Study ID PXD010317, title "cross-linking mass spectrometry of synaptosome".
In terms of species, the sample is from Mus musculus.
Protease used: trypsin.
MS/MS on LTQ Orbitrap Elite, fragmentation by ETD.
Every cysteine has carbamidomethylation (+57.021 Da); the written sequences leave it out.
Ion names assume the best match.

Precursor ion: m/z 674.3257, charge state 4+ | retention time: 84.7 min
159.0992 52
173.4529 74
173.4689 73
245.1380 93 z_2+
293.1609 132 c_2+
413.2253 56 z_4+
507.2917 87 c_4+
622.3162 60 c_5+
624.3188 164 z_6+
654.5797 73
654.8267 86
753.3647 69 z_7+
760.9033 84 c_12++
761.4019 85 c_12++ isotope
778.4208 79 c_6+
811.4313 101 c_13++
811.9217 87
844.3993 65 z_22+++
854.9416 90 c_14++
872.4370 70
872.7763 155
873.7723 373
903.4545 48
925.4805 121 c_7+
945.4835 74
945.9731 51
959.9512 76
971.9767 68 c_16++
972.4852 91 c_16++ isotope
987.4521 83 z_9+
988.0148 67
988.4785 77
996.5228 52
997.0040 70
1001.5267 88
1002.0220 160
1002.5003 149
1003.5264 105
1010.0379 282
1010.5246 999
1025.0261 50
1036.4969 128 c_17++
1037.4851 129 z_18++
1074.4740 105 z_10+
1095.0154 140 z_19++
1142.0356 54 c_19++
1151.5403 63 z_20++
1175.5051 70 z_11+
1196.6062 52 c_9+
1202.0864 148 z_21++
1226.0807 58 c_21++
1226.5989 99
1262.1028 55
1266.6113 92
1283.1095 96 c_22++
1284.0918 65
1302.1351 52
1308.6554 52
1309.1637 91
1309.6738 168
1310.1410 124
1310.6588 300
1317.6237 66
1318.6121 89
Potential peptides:
  FQTLDRFRDIPNTSSM[+15.9949]ENPAPNK [99%]
Elemental formula: C115H180N34O39S
Precursor mass error: -4.8 ppm
Observed mass: 2693.274 Da